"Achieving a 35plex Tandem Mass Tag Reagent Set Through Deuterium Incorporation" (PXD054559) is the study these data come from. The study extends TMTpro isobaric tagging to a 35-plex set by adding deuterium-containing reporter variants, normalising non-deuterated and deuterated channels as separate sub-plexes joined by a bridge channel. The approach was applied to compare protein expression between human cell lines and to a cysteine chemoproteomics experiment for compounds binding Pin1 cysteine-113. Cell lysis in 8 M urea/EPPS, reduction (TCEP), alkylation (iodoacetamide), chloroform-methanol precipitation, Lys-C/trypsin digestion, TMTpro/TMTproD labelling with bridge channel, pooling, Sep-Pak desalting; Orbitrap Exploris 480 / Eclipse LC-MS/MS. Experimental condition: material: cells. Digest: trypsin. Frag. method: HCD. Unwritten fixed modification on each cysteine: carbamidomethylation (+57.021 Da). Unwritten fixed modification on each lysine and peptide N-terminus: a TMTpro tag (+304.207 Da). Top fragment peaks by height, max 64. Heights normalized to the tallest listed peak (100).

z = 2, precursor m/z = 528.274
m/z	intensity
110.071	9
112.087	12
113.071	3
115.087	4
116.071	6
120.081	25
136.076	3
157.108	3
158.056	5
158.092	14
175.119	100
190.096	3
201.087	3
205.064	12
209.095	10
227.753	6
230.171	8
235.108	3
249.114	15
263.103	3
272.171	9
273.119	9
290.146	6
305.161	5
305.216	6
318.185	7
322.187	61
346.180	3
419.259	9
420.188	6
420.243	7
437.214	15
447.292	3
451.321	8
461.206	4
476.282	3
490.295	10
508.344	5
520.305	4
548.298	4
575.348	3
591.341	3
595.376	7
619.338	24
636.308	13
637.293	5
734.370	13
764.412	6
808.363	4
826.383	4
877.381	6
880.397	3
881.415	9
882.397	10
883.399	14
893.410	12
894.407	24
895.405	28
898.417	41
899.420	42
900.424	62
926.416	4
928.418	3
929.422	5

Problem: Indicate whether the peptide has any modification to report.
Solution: None.

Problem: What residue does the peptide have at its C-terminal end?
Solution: Arginine, R.

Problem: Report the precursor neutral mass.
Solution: In daltons, 1054.533, from (m/z − 1.00728) × 2.

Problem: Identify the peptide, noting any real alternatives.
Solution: AADGDFR (90%)

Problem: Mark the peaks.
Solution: 175.119 y1 | 322.187 y2 | 120.081 imm(F) | 619.338 b4 | 437.214 y3 | 158.092 y1-17 | 734.370 b5 | 112.087 imm(R-17) | 305.216 cleaved tag | 420.188 y3-17 | 305.161 y2-17 | 591.341 a4 | 157.108 y1-18 | 447.292 b2